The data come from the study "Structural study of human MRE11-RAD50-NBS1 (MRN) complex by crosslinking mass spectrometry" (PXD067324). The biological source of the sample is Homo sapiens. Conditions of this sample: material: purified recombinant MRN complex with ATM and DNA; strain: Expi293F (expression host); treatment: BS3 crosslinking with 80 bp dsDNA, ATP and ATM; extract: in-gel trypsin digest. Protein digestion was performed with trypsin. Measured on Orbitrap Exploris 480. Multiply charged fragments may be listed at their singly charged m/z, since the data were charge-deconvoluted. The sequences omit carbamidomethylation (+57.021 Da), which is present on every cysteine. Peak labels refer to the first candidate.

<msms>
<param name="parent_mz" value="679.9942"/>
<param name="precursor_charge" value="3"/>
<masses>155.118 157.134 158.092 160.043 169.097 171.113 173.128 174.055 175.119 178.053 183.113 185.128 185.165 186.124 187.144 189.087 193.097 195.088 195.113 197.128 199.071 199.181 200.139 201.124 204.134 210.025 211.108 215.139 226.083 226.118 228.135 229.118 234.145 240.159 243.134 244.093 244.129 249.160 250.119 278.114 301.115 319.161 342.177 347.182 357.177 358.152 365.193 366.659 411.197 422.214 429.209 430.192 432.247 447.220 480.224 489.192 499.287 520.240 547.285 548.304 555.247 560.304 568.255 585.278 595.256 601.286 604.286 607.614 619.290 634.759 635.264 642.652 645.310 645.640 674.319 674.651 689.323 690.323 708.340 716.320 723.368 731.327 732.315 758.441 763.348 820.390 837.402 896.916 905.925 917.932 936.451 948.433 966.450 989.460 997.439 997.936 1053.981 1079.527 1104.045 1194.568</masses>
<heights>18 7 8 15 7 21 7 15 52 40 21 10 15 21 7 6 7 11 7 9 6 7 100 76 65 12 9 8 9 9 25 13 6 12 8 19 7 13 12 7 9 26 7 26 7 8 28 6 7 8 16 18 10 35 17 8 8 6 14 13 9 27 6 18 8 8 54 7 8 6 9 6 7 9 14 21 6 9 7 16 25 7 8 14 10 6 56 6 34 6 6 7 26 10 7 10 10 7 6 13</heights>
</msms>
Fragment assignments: 204.134 (y(2) +GK) | 319.161 (y(3) +D) | 447.220 (y(4) +Q) | 560.304 (y(5) +I) | 723.368 (y(6) +Y) | 966.450 (y(8) +EN) | 1079.527 (y(9) +I) | 1194.568 (y(10) +D) | 905.925 (y(15)²⁺) | 604.286 (y(15)³⁺) | 228.135 (b(2) +NI) | 365.193 (b(3) +H) | 422.214 (b(4) +G) | 585.278 (b(5) +Y) | 716.320 (b(6) +M) | 480.224 (b(8)²⁺ +KD) | 601.286 (b(10)²⁺ +IE) | 917.932 (b(15)²⁺) | 186.124 (y(2)-H2O) | 429.209 (y(4)-H2O) | 430.192 (y(4)-NH3) | 820.390 (y(7)-NH3) | 896.916 (y(15)-H2O²⁺) | 211.108 (b(2)-NH3) | 347.182 (b(3)-H2O) | 568.255 (b(5)-NH3) | 731.327 (b(12)-NH3²⁺) | 200.139 (a(2)) | 674.319 (precursor-NH3³⁺) | 195.088 (internal HG) | 201.124 (internal DI-CO) | 215.139 (internal IE-CO) | 226.083 (internal EN-H2O) | 229.118 (internal DI) | 243.134 (internal IE) | 244.093 (internal EN) | 244.129 (internal KD) | 250.119 (internal NY-CO) | 278.114 (internal NY) | 301.115 (internal QDG) | 357.177 (internal IEN) | 358.152 (internal HGY) | 489.192 (internal HGYM) | 520.240 (internal IENY) | 674.651 (precursor-NH3³⁺ M+1)
Best hit: NIHGYMKDIENYIQDGK (prob. 99%)
Elemental formula: C89H136N24O29S
Calculated mass: 2036.9626 Da
Error: -0.9 ppm
Share of listed intensity explained: 59%
Backbone bonds with an ion: 14 of 16
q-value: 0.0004